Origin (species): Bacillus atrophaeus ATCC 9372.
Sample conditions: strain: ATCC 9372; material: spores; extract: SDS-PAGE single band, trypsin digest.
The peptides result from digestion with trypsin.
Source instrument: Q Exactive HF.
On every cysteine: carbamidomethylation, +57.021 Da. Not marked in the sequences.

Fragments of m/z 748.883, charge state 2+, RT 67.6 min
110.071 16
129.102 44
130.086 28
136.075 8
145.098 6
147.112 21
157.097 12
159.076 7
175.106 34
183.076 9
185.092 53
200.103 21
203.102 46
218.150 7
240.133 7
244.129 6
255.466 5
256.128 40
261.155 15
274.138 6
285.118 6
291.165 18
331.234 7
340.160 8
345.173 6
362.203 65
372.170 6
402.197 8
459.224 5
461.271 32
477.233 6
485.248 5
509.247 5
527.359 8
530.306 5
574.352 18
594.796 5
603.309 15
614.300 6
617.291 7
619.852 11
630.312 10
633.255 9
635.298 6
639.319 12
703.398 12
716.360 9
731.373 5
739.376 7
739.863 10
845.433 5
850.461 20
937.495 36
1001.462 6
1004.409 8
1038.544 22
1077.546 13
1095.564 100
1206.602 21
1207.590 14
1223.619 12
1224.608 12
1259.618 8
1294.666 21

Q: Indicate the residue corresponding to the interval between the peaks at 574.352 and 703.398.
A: Peak-to-peak difference 129.046; matches glutamate (E), residue mass 129.043.

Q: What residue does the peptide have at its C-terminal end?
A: Lysine, written K.

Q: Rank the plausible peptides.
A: TTAQGTSFELVTNK 99%

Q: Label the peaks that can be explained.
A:
y1-H2O 129.10
y1-NH3 130.09
y1 147.11
internal-GT 159.08
a2 175.11
b2-H2O 185.09
internal-AQ 200.10
b2 203.10
y2-NH3 244.13
b3-H2O 256.13
y2 261.16
b3 274.14
y3-NH3 345.17
y3 362.20
b4 402.20
b5 459.22
y4 461.27
internal-SFEL 477.23
y5 574.35
y11-H2O++ 603.31
y12-NH3++ 639.32
y6 703.40
y7 850.46
y8 937.50
y9 1038.54
y10-H2O 1077.55
y10 1095.56
y11-NH3 1206.60
y11 1223.62
y12 1294.67

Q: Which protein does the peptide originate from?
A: UDP-N-acetylmuramoyl-L-alanyl-D-glutamate--2,6-diaminopimelate ligase (murE, A0ABN3Z842), residues 275 to 288.

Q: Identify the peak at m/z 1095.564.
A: m/z 1095.564 is y10: the last 10 residues (GTSFELVTNK), charge 1+.

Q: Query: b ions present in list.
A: b2, b3, b4 and b5.